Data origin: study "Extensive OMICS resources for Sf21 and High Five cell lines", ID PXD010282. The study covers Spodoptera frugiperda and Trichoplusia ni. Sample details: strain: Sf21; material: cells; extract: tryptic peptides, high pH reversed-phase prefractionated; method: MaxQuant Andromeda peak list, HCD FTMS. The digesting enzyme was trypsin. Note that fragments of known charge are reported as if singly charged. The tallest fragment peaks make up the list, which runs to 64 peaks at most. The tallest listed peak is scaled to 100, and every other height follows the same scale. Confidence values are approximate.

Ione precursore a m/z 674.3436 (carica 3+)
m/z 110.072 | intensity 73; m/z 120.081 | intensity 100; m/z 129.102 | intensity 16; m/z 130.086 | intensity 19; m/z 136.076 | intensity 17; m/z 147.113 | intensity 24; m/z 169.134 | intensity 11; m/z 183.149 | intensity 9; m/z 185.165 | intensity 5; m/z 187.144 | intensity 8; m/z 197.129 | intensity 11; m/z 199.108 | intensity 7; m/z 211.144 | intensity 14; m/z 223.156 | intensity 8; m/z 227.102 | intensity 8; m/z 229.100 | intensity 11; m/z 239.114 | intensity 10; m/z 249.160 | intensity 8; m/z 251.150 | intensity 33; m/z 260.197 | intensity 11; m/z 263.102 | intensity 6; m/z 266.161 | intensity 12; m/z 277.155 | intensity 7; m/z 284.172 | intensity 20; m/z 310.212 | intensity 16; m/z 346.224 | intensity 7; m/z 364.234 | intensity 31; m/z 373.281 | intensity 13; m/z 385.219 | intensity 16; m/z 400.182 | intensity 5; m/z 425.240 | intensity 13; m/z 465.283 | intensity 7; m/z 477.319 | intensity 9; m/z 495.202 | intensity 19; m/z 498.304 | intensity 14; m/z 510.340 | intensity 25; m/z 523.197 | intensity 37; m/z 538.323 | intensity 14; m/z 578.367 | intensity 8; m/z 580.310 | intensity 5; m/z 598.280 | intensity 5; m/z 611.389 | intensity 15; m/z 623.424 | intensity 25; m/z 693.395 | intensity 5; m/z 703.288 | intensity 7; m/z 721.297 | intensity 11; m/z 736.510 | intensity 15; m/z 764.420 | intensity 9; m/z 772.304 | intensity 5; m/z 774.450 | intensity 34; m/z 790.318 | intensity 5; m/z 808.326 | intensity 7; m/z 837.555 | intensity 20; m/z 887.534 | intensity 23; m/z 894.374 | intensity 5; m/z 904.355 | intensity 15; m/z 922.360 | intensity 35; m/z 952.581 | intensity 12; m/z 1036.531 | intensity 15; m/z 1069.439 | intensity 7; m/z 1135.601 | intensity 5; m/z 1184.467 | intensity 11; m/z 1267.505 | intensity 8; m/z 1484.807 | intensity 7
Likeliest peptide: C[Pyro-carbamidomethyl]LEHPTSNFDTLIHLLK (70%)
What each peak is: 110.072 immonium H, 120.081 immonium F, 129.102 y1-H2O, 130.086 y1-NH3, 147.113 y1, 187.144 y3^2, 199.108 internal-PT, 223.156 internal-IH-CO, 229.100 a2, 251.150 internal-IH, 260.197 y2, 263.102 internal-FD, 364.234 internal-LIH, 373.281 y3, 400.182 internal-PTSN, 465.283 internal-TLIH, 477.319 internal-LIHL, 495.202 a4, 510.340 y4, 523.197 b4, 623.424 y5, 703.288 b6-H2O, 721.297 b6, 736.510 y6, 790.318 b7-H2O, 808.326 b7, 837.555 y7, 904.355 b8-H2O, 952.581 y8, 1069.439 b9, 1184.467 b10, 1267.505 b11-H2O